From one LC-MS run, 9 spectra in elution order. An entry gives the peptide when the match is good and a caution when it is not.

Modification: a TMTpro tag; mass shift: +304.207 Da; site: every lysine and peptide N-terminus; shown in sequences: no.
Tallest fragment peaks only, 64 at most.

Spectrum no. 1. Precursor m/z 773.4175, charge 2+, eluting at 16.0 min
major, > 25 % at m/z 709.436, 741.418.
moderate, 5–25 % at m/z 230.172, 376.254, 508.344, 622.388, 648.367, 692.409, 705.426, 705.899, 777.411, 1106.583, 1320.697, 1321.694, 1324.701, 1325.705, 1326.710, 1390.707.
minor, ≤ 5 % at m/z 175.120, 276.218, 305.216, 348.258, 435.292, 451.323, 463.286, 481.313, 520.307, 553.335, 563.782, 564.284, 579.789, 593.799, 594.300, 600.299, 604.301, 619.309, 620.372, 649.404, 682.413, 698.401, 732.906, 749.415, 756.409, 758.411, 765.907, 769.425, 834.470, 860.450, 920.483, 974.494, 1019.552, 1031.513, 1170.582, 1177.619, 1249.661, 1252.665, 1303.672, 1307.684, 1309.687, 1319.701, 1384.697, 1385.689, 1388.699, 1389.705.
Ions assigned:
ion	m/z
y(1)	451.32
y(2)	508.34
y(3)	622.39
y(4)	769.43
y(8)	1170.58
b(1)	376.25
b(2)	463.29
b(3)	520.31
b(4)	648.37
b(5)	777.41
y(4)-CH4SO	705.43
y(5)-CH4SO	834.47
y(7)-CH4SO	1019.55
y(8)-CH4SO	1106.58
b(6)-CH4SO	860.45
b(7)-CH4SO	974.49
b(8)-CH4SO	1031.51
a(1)	348.26
a(2)	435.29
a(4)	620.37
a(5)	749.42
prec-CH4SO++	741.42
whole tag	305.22
Suggested sequence: ASGQEM[Oxidation]NGK - 90%
Calculated mass: 1544.8114 Da
Observed mass: 1544.820 Da

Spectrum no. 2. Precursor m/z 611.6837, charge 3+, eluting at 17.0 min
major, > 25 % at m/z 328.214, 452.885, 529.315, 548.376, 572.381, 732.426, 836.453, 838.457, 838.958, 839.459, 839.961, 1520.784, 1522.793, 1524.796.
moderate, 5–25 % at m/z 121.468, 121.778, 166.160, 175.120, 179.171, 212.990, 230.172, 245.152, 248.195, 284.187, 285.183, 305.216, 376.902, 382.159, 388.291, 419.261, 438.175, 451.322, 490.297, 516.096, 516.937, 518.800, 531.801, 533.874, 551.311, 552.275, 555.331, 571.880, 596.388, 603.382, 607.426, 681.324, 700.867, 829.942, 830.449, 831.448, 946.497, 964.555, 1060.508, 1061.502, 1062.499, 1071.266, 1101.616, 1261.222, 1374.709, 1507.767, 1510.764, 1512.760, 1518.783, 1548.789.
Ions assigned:
ion	m/z
y(1)	451.32
y(2)	607.43
y(6)	964.56
y(7)	1101.62
y(7)++	551.31
b(1)	419.26
b(2)	490.30
b(3)	603.38
b(4)	732.43
whole tag	305.22
Suggested sequence: NALEHGGQDRK - 90%
Calculated mass: 1832.0150 Da
Observed mass: 1832.029 Da

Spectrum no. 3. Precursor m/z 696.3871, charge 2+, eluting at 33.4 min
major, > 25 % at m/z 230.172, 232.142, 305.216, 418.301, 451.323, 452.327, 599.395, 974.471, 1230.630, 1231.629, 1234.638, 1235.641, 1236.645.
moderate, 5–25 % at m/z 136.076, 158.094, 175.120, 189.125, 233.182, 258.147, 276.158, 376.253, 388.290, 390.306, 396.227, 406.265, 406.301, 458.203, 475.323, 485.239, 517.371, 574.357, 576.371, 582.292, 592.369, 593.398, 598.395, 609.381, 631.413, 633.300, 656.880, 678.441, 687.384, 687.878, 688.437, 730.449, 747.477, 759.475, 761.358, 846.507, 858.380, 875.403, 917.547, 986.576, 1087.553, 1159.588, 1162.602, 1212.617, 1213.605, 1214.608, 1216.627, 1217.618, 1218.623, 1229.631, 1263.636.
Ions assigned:
ion	m/z
y(1)	175.12
y(2)	232.14
y(6)	633.30
y(8)	761.36
y(9)	875.40
y(10)	974.47
b(1)	418.30
b(2)	517.37
b(3)	631.41
b(4)	688.44
b(5)	759.48
b(6)	846.51
b(7)	917.55
y(1)-NH3	158.09
y(4)-NH3	458.20
y(9)-NH3	858.38
a(1)	390.31
prec-H2O++	687.38
prec-NH3++	687.88
whole tag	305.22
Suggested sequence: LVNGASANEGR - 99%
Calculated mass: 1390.7489 Da
Observed mass: 1390.760 Da

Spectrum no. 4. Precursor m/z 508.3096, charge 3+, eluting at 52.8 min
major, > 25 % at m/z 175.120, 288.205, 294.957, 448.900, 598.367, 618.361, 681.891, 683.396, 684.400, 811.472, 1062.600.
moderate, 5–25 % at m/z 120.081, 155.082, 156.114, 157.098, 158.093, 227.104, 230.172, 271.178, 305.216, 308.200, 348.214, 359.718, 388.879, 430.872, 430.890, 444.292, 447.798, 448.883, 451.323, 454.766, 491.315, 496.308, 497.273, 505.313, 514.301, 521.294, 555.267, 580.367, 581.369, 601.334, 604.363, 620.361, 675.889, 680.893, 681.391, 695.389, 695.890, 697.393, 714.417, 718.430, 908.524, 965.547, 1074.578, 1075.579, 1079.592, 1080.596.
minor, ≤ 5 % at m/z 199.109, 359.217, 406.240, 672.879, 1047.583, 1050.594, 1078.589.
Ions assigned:
ion	m/z
y(1)	175.12
y(2)	288.21
y(4)	514.30
y(5)	601.33
y(6)	714.42
y(7)	811.47
y(7)++	406.24
y(8)	908.52
y(8)++	454.77
y(9)	965.55
y(10)	1062.60
b(3)++	308.20
b(7)++	505.31
b(9)++	618.36
y(1)-NH3	158.09
y(2)-NH3	271.18
y(4)-NH3	497.27
y(6)-NH3	697.39
b(3)-NH3	598.37
b(4)-NH3++	348.21
b(7)-H2O++	496.31
internal PG	155.08
internal PE-CO	199.11
internal PE	227.10
whole tag	305.22
Suggested sequence: RPGPPLSPEIR - 99%
Calculated mass: 1521.8952 Da
Observed mass: 1521.907 Da

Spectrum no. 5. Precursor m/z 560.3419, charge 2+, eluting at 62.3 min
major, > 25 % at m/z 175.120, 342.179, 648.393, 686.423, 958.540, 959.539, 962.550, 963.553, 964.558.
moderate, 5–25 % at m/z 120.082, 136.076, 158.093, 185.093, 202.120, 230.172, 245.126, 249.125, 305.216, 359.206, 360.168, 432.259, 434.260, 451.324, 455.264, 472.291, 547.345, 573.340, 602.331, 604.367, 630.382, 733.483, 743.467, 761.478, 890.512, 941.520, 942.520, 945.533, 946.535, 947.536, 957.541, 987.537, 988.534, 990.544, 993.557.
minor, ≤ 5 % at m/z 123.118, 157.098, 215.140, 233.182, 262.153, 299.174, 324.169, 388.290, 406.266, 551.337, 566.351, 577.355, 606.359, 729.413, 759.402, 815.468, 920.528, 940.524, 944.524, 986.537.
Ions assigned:
ion	m/z
y(1)	175.12
y(2)	262.15
y(3)	359.21
y(4)	472.29
y(5)	573.34
y(6)	686.42
b(1)	434.26
b(2)	547.35
b(3)	648.39
b(4)	761.48
y(1)-NH3	158.09
y(2)-NH3	245.13
y(3)-NH3	342.18
y(4)-NH3	455.26
b(3)-H2O	630.38
b(4)-H2O	743.47
a(1)	406.27
a(4)	733.48
prec-H2O++	551.34
whole tag	305.22
Suggested sequence: EITLPSR - 85% or EITIPSR - 15%
Mass alone cannot separate the I and L versions.
Calculated mass: 1118.6620 Da
Observed mass: 1118.669 Da

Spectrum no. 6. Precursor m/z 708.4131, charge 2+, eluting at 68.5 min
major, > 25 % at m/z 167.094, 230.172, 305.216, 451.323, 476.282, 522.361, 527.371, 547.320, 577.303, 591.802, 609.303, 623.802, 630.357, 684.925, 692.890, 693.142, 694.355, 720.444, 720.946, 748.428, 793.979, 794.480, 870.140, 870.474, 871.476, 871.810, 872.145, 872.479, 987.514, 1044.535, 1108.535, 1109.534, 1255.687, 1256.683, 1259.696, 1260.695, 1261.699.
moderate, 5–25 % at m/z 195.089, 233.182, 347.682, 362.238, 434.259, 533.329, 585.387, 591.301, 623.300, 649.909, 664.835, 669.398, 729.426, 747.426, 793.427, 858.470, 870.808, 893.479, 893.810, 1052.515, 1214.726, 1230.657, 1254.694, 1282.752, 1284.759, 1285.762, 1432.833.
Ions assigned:
ion	m/z
y(1)	451.32
y(3)	669.40
b(1)	434.26
b(2)	533.33
b(4)	747.43
whole tag	305.22
Suggested sequence: EVVDMSK - 80% or ELEAM[Oxidation]AK - 10%
More than one peptide fits the precursor and some of the fragments.
Observed mass: 1414.812 Da

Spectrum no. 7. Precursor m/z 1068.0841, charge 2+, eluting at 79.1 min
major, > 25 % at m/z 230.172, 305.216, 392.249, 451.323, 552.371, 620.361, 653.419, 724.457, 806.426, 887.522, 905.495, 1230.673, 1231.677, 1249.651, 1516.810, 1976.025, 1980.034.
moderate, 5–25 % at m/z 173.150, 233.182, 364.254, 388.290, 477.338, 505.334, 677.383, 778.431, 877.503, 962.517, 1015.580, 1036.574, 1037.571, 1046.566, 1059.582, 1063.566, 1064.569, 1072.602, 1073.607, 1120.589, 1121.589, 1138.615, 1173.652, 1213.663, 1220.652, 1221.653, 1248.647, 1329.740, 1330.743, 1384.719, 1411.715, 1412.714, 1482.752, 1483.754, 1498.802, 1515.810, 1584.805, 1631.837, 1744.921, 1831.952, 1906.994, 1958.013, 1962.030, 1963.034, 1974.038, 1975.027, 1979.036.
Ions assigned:
ion	m/z
y(1)	451.32
y(2)	552.37
y(3)	653.42
y(4)	724.46
y(5)	887.52
y(6)	1015.58
y(7)	1072.60
y(8)	1173.65
y(9)	1230.67
y(10)	1329.74
y(12)	1515.81
b(1)	392.25
b(2)	505.33
b(3)	620.36
b(4)	677.38
b(5)	806.43
b(6)	905.50
b(7)	962.52
b(8)	1063.57
b(9)	1120.59
b(10)	1248.65
b(11)	1411.72
b(12)	1482.75
a(1)	364.25
a(2)	477.34
a(5)	778.43
a(6)	877.50
a(10)	1220.65
whole tag	305.22
b(8) isotope	1064.57
y(7) isotope	1073.61
b(9) isotope	1121.59
a(10) isotope	1221.65
y(9) isotope	1231.68
Suggested sequence: SLDGEVGTGQYATTK - 99%
Calculated mass: 2134.1403 Da
Observed mass: 2134.154 Da

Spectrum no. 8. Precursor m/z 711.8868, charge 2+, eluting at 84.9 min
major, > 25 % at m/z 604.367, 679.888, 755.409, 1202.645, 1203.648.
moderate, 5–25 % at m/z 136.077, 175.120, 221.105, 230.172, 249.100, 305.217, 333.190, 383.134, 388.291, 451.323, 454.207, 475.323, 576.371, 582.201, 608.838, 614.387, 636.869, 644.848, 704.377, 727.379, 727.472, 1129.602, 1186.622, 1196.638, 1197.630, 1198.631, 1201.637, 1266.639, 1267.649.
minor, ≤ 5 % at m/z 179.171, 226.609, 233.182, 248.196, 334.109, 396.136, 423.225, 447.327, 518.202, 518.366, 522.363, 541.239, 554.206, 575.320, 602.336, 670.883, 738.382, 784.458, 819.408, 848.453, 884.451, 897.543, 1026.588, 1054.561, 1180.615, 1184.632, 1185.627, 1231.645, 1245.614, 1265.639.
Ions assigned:
ion	m/z
y(1)	175.12
y(3)	333.19
y(5)	575.32
y(7)	819.41
b(2)	475.32
b(3)	604.37
b(5)	848.45
y(7)-CH4SO	755.41
y(8)-CH4SO	884.45
b(5)-CH4SO	784.46
b(6)-CH4SO	897.54
b(7)-CH4SO	1026.59
a(2)	447.33
a(3)	576.37
prec-CH4SO++	679.89
whole tag	305.22
Suggested sequence: GLEPM[Oxidation]LEASR - 90%
Calculated mass: 1421.7509 Da
Observed mass: 1421.759 Da

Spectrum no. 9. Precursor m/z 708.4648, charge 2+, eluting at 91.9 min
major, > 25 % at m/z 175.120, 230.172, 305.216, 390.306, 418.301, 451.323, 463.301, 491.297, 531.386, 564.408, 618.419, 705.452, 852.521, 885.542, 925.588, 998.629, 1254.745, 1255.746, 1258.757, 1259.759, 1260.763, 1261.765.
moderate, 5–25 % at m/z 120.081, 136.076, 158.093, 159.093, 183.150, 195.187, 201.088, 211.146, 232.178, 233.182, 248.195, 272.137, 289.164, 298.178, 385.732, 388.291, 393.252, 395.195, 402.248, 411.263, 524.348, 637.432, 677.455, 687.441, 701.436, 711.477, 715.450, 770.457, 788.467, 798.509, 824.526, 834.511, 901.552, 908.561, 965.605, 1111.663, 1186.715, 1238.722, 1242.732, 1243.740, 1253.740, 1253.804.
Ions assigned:
ion	m/z
y(1)	451.32
y(2)	564.41
y(3)	711.48
y(4)	798.51
y(5)	885.54
y(6)	998.63
b(1)	418.30
b(2)	531.39
b(3)	618.42
b(4)	705.45
b(5)	852.52
b(6)	965.61
b(4)-H2O	687.44
b(5)-H2O	834.51
a(1)	390.31
a(4)	677.46
a(5)	824.53
imm F	120.08
whole tag	305.22
Suggested sequence: LLSSFLK - 50% or LISSFLK - 50%
Mass alone cannot separate the I and L versions.
Observed mass: 1414.915 Da

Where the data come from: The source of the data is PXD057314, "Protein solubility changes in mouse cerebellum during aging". The sample was prepared from Mus musculus. The sample: run type: fraction series; material: cerebellum; fraction: 64. The digest was prepared with trypsin. Tandem mass spectra were obtained on Orbitrap Exploris 480 by means of HCD fragmentation.